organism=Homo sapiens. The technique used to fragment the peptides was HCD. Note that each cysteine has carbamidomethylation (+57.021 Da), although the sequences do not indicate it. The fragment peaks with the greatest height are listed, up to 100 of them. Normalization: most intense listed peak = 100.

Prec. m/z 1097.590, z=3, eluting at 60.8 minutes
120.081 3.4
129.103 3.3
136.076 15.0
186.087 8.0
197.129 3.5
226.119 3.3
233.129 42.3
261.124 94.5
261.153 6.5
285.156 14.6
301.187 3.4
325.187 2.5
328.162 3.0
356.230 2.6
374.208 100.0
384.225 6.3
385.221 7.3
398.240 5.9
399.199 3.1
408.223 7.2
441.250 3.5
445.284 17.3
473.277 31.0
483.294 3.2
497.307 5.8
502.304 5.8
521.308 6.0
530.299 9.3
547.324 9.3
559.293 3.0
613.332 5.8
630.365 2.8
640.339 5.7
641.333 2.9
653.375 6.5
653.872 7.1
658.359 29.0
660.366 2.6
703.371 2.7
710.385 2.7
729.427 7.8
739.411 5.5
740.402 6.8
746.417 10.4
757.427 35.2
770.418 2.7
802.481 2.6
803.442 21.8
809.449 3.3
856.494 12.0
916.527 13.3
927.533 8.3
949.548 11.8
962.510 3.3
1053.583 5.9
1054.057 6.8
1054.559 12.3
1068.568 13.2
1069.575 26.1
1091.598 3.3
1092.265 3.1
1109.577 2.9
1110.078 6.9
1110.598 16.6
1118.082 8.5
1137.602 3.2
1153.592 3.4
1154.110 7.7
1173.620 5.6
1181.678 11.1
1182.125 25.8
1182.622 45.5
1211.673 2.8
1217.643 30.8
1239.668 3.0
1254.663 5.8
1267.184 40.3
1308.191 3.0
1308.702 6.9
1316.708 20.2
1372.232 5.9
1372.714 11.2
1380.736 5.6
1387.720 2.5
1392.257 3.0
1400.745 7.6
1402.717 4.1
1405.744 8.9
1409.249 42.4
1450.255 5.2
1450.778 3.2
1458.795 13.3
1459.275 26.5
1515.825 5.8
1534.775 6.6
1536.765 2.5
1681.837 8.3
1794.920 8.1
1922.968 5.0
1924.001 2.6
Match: PYLVGQVVAGAQALQLFESHAGHLGPQLFNK as its M+1 isotope
Reliability: 90%
Molecular formula: C152H233N41O41; Share of listed intensity explained: 80%; Backbone bonds with an ion: 25 of 30; From protein: Uroporphyrinogen decarboxylase (UROD, P06132); Residues: 201-231; Taxon: Homo sapiens; Residues whose order the peaks leave open: P1-Y2, A13-L14, S19-A21, N30-K31
Marked peaks: y2 (261.153), y3 (408.223), y4 (521.308), y5++ (325.187), y6 (746.417), y7 (803.442), y8 (916.527), y9 (1053.583), y10 (1110.598), y13 (1405.744), y13++ (703.371), y14 (1534.775), y15 (1681.837), y16 (1794.920), y17 (1922.968), y19++ (1054.057), y20++ (1118.082), y21++ (1153.592), y22++ (1182.125), y23++ (1217.643), y24++ (1267.184), y25++ (1316.708), y26++ (1380.736), y27++ (1409.249), y28++ (1458.795), b2 (261.124), b3 (374.208), b4 (473.277), b5 (530.299), b6 (658.359), b7 (757.427), b8 (856.494), b9 (927.533), y1-H2O (129.103), y13-H2O (1387.720), y20-NH3++ (1109.577), y22-NH3++ (1173.620), y25-NH3++ (1308.191), y26-NH3++ (1372.232), y27-NH3++ (1400.745), y28-NH3++ (1450.255), b6-H2O (640.339), b6-NH3 (641.333), b7-H2O (739.411), b7-NH3 (740.402), b22-H2O++ (1110.078), a2 (233.129), a4 (445.284), a5 (502.304), a6 (630.365), a7 (729.427), precursor-NH3+++ (1091.598), int GQ (186.087), int PQ (226.119), int VGQ (285.156), int AGAQ (328.162), int VGQV (384.225), int LVGQ (398.240), int QALQ (441.250), immonium F (120.081), immonium Y (136.076), y19++ isotope (1054.559), y22++ isotope (1182.622), y25-NH3++ isotope (1308.702)